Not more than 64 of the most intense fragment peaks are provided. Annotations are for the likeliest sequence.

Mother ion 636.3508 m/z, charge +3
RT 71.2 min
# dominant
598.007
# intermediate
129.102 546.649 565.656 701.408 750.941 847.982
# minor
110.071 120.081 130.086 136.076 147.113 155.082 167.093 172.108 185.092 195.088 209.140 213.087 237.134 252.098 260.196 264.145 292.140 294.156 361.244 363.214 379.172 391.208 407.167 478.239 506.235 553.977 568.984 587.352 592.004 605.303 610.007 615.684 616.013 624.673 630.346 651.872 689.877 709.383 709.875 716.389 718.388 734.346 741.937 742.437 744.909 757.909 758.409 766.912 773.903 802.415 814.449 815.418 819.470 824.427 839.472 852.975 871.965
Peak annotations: y1 147.113, y2 260.196, y3 361.244, y10²⁺ 587.352, y11²⁺ 651.872, y12²⁺ 701.408, y13²⁺ 750.941, y14²⁺ 819.470, y14³⁺ 546.649, y15²⁺ 847.982, y15³⁺ 565.656, y16³⁺ 598.007, b2 213.087, b4 407.167, b5 506.235, b6 605.303, b7 734.346, b13²⁺ 709.875, b14²⁺ 773.903, b15²⁺ 824.427, y1-H2O 129.102, y1-NH3 130.086, y13-H2O²⁺ 741.937, y15-NH3²⁺ 839.472, b3-H2O 252.098, b15-H2O²⁺ 815.418, b16-H2O²⁺ 871.965, a2 185.092, a4 379.172, a5 478.239, precursor-H2O³⁺ 630.346, int. PG 155.082, int. GH-CO 167.093, int. GH 195.088, int. HV-CO 209.140, int. HV 237.134, int. PGH 292.140, int. GHV 294.156, int. PGHV 391.208, immonium H 110.071, y13-H2O²⁺ iso1 742.437
Call: DPGHVVEQLSRSLQTLK
Confidence in the match: 99%
Other possibilities: -
Mods: none; Mass error: +1.8 ppm; Share of listed intensity explained: 86%; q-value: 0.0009; Protein match: Neuronal pentraxin-2 (NPTX2, P47972); Protein's organism: Homo sapiens; Neutral mass: 1906.031 Da

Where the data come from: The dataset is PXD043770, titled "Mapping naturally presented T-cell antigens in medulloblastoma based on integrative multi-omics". The sample comes from Homo sapiens. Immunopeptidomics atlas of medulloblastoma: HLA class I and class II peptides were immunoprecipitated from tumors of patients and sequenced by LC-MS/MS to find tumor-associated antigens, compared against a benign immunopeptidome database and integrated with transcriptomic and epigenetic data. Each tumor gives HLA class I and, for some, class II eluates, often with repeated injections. Recorded for this sample: material: brain tumor tissue; clinical group: medulloblastoma; extract: HLA class II immunoprecipitation (Tü39 and L243). Data were acquired on peptides that had not been treated with a protease. The spectra come from Orbitrap Fusion Lumos, and fragmentation was by HCD.